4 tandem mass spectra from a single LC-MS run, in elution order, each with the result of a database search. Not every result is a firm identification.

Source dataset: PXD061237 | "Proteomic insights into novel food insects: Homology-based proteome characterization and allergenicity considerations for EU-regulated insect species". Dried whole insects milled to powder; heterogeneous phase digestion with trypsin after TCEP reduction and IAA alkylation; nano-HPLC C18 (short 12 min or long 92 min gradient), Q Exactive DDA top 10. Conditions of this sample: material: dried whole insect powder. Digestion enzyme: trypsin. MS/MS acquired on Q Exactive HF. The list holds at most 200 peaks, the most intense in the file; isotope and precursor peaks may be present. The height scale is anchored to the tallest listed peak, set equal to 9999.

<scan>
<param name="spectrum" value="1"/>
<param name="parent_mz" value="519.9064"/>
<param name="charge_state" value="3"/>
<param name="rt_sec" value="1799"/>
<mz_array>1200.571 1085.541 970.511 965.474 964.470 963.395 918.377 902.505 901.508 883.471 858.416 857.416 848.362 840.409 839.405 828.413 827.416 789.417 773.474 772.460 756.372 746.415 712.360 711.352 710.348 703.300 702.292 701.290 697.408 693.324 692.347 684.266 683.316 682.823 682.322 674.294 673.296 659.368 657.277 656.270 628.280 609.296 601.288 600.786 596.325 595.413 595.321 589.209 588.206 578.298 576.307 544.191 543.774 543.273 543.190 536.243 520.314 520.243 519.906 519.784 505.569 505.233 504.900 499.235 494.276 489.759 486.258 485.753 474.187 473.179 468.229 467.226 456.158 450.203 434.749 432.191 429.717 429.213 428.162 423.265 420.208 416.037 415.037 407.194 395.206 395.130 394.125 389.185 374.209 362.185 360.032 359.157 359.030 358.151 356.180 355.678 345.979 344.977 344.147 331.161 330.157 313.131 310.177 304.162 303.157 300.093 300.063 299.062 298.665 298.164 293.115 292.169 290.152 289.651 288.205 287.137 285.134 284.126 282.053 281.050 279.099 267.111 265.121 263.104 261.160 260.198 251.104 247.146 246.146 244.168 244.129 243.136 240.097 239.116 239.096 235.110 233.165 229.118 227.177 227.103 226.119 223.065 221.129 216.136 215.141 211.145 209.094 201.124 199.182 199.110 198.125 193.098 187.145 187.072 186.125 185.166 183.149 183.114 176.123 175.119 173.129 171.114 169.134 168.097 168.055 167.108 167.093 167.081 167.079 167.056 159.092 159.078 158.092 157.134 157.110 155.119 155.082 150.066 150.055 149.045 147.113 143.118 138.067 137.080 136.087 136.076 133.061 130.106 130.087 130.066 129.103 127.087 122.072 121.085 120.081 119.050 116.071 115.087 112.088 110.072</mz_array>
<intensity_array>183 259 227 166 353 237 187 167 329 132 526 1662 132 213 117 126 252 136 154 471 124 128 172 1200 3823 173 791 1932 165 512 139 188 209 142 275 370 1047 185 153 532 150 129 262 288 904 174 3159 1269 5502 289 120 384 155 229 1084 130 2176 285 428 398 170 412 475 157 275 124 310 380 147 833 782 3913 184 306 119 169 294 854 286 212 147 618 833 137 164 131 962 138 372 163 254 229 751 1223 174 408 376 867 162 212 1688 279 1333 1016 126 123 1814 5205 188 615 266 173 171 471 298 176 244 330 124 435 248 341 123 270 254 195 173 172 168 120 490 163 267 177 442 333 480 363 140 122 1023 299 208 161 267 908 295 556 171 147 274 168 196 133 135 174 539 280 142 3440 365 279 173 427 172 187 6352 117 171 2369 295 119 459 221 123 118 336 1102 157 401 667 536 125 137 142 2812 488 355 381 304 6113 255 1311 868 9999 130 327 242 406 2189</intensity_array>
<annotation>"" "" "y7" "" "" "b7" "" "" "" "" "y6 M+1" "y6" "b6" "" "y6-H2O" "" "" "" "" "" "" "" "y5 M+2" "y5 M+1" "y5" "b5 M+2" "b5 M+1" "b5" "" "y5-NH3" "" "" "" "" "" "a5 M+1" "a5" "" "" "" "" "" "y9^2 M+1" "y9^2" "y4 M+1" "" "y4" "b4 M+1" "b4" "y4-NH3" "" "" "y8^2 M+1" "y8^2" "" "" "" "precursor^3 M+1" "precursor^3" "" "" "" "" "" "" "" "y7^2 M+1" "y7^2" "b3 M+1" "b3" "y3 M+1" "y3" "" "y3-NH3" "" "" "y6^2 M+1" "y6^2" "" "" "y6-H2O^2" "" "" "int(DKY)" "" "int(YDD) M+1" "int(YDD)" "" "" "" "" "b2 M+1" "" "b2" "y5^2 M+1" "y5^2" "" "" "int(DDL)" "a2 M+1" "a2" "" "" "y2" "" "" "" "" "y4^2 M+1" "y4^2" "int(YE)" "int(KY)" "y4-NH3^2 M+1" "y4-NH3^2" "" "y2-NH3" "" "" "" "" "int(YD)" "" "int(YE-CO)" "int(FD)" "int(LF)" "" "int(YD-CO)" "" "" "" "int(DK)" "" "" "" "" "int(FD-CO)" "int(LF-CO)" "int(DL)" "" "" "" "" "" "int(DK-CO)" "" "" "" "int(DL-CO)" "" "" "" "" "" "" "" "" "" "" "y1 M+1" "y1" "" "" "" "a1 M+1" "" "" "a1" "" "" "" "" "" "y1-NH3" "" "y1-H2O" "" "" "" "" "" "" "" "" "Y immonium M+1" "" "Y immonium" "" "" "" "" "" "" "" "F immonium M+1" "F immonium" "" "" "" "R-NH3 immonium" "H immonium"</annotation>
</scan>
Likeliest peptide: (+57.02)-HYDDLFDKYER 0.40 / H(+57.02)YDDLFDKYER 0.30 / another sequence or form 0.30

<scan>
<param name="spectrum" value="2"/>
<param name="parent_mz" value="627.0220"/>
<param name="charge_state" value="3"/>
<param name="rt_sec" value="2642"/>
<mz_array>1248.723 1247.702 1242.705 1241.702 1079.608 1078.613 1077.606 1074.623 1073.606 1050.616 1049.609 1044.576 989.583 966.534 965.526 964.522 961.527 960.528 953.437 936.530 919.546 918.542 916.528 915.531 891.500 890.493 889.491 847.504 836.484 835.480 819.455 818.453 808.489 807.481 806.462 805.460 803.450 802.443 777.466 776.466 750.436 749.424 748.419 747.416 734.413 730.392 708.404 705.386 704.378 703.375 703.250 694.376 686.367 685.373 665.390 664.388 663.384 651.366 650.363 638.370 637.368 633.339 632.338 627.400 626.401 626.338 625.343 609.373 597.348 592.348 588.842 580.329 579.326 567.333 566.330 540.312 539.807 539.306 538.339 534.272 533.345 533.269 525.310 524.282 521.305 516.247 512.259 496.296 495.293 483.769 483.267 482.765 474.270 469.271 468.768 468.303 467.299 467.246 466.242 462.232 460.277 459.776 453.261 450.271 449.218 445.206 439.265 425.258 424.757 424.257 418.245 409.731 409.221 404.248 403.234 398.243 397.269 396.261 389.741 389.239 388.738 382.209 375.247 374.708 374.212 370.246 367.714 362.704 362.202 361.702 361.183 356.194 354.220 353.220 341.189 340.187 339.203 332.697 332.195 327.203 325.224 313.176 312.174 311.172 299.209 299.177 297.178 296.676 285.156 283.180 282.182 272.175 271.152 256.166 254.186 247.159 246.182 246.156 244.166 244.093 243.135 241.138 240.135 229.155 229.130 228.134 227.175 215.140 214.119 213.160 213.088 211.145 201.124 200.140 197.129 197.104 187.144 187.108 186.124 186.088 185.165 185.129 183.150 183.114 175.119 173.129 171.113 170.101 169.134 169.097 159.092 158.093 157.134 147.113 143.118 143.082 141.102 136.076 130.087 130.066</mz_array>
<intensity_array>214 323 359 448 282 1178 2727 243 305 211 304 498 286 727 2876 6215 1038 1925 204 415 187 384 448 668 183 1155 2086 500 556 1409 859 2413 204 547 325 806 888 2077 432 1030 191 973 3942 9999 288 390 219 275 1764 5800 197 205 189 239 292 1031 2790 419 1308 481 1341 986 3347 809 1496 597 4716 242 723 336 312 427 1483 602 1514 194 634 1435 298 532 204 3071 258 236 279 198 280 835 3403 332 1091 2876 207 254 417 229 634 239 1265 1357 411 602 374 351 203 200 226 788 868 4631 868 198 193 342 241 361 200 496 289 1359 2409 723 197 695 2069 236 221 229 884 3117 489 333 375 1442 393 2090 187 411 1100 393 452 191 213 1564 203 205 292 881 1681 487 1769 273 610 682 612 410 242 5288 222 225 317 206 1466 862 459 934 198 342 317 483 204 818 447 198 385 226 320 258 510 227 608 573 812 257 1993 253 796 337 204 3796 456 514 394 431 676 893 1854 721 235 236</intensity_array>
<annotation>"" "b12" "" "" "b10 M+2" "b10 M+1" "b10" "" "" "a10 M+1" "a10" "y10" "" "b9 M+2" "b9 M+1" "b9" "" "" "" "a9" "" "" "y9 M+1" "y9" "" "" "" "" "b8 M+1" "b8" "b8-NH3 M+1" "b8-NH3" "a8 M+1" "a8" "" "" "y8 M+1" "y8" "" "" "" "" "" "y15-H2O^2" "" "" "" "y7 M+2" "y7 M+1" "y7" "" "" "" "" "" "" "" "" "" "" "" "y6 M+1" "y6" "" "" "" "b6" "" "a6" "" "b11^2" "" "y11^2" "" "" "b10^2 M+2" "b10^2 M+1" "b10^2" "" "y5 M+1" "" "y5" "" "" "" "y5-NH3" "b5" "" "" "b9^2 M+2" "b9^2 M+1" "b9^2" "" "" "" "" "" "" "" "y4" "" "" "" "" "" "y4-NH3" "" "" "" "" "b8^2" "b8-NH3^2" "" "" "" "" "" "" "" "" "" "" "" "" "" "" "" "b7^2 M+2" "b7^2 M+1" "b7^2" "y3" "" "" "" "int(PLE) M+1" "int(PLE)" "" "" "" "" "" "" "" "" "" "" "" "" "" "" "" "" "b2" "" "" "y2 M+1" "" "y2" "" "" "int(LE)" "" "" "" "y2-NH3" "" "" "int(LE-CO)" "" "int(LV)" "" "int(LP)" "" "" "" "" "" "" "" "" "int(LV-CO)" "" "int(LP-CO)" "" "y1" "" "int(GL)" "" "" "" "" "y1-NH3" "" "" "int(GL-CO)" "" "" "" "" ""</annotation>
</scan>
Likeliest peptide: (+57.02)-GRPSGLPLELVAVATDAR 0.65 / another sequence or form 0.35

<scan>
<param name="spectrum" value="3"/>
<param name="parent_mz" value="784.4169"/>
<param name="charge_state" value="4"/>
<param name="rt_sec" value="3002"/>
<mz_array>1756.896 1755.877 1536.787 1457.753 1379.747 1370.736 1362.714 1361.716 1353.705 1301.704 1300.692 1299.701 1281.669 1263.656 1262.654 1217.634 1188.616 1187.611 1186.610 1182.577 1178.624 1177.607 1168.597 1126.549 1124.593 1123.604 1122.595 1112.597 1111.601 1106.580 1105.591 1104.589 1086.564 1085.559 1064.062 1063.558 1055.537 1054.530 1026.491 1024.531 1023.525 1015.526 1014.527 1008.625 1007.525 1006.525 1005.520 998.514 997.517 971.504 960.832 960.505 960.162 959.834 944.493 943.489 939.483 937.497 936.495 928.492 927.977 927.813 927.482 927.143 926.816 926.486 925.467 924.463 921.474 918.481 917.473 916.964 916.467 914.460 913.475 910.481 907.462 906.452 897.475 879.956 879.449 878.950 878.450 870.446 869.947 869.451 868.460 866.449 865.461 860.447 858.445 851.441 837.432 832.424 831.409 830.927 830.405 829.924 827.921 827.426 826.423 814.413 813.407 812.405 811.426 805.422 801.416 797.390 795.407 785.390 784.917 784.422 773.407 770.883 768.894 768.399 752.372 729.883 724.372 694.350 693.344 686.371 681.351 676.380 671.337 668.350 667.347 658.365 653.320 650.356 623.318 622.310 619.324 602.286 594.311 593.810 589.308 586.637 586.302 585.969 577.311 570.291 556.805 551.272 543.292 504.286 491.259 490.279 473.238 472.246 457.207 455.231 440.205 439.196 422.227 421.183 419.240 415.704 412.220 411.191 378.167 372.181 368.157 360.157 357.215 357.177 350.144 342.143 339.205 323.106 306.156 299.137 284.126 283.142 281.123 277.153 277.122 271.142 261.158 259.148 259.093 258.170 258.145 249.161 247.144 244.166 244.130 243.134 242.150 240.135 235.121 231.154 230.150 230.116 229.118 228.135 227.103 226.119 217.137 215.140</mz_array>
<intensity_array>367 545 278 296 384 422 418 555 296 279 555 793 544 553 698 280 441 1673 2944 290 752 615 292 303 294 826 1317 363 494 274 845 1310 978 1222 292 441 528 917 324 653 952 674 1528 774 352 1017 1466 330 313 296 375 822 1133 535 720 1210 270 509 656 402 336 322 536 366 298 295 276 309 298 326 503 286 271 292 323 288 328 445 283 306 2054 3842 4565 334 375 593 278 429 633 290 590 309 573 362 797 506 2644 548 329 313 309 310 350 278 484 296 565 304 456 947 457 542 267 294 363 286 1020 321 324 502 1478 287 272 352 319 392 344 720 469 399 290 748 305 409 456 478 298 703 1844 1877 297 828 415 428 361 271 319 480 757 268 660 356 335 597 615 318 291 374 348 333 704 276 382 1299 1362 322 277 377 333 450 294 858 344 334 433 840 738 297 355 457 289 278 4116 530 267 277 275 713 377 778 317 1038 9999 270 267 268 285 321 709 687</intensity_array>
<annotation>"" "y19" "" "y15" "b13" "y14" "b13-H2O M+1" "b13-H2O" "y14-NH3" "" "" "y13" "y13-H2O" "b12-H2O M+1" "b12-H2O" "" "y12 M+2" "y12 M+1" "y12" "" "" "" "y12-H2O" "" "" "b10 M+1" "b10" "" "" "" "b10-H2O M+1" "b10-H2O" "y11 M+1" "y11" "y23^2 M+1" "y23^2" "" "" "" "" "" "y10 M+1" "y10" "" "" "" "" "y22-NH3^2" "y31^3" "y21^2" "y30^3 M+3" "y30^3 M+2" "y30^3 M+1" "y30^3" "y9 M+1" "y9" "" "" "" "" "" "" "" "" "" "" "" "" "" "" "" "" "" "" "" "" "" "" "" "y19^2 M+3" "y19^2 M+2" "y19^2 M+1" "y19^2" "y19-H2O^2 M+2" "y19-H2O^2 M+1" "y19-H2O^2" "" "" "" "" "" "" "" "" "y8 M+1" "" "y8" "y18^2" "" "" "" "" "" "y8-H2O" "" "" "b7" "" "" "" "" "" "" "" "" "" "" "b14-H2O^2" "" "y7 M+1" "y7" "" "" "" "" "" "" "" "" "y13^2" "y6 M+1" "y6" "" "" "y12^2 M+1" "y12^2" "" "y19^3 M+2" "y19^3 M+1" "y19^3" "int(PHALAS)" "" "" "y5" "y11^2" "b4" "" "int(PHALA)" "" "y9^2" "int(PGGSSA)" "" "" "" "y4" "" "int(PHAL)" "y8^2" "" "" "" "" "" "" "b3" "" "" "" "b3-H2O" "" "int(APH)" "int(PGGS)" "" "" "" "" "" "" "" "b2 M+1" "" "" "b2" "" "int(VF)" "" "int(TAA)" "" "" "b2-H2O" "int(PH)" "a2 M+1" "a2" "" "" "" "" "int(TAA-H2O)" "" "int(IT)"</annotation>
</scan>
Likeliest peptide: (+57.02)-SIVFEAPHALASVPGGSSAITAALHAAESSTK 0.85 / another sequence or form 0.15
Elemental formula: C137H220N38O46
Stretches of unproven order: E5-P7, H8-A9, S12-V13, G15-S17, S29-K32

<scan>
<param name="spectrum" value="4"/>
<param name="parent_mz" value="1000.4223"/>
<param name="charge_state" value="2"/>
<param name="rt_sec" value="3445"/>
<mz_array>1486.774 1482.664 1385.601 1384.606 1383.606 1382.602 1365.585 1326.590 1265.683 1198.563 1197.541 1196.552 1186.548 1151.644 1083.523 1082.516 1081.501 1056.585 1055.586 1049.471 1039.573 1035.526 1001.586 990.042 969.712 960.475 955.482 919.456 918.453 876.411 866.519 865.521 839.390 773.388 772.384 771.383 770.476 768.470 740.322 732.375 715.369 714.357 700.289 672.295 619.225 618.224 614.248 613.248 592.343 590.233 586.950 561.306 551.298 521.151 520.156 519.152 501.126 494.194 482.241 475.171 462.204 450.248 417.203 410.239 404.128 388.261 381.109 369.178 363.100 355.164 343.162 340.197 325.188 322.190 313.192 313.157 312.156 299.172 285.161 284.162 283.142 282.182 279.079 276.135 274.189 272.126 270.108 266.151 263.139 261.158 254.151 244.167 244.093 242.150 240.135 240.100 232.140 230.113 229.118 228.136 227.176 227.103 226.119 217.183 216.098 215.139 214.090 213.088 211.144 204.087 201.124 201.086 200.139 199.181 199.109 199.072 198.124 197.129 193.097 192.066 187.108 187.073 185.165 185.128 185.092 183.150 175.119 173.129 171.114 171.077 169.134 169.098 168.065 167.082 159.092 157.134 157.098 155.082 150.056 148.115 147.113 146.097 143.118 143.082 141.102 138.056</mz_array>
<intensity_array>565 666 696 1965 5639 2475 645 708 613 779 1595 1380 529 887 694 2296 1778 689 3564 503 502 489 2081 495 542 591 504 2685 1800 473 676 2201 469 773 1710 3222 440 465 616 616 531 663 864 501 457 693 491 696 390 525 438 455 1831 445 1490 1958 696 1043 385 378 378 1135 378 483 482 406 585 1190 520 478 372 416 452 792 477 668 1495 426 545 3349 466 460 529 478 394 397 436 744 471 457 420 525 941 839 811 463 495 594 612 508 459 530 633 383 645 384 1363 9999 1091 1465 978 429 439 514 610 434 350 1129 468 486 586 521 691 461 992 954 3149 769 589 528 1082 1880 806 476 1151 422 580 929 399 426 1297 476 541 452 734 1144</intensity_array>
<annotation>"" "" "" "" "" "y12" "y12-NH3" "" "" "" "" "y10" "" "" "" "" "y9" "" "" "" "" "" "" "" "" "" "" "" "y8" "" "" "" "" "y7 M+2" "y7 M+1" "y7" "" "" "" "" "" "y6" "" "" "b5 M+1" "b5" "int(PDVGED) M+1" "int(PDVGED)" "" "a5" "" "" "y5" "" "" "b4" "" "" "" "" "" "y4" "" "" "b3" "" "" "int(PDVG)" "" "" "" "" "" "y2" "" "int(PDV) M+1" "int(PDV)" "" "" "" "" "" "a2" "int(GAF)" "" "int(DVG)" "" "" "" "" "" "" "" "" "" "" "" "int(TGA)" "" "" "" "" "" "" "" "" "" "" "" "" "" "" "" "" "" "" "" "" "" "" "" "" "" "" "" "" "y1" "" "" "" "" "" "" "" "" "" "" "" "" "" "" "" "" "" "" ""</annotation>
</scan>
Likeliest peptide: C(+39.99)YPDVGEDYFGYTGAFR 0.70 / another sequence or form 0.30